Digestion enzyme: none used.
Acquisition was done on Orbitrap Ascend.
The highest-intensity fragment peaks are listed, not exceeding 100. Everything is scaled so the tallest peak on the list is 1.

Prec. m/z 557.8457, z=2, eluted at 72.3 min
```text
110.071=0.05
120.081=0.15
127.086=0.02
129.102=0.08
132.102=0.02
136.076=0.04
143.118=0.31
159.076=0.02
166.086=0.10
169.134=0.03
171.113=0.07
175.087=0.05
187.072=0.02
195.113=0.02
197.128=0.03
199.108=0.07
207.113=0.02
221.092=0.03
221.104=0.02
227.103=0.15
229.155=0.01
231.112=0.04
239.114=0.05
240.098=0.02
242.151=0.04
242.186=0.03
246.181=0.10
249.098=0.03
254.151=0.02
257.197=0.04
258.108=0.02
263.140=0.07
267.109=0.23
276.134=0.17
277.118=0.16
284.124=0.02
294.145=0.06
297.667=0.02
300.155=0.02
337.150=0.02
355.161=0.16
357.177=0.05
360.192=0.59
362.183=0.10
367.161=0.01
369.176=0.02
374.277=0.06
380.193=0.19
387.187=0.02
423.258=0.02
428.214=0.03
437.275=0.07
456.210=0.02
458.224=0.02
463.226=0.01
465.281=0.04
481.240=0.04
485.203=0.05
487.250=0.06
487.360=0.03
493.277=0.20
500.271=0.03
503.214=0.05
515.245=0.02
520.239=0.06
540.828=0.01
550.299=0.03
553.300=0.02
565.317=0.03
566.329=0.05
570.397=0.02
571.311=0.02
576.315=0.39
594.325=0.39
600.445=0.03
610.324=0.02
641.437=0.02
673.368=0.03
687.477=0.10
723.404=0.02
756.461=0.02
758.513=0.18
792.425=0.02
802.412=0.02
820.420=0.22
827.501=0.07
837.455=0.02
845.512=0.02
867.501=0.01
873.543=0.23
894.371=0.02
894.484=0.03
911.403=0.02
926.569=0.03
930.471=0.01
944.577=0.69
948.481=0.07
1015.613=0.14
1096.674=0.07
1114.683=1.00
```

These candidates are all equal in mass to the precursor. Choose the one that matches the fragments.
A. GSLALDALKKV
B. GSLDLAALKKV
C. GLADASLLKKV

GLADASLLKKV, choice C. Totals of matched b and y ions: 3 for A, 3 for B and 14 for C.

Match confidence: firm, 99%
Labelled peaks: 246.181: y2; 374.277: y3; 487.360: y4; 600.445: y5; 687.477: y6; 758.513: y7; 873.543: y8; 437.275: y8(2+); 944.577: y9; 171.113: b2; 242.151: b3; 357.177: b4; 428.214: b5; 515.245: b6; 229.155: y2-NH3; 926.569: y9-H2O; 610.324: b7-H2O; 723.404: b8-H2O; 143.118: a2; 487.250: a6; 1114.683: precursor; 258.108: internal-ADA; 300.155: internal-LAD; 387.187: internal-DASL
Probably co-isolated: HEIITPEQF, charge 2, m/z 557.28; its peaks: 166.086: y1; 267.109: b2; 294.145: y2; 380.193: b3; 493.277: b4; 520.239: y4; 594.325: b5; 820.420: b7; 948.481: b8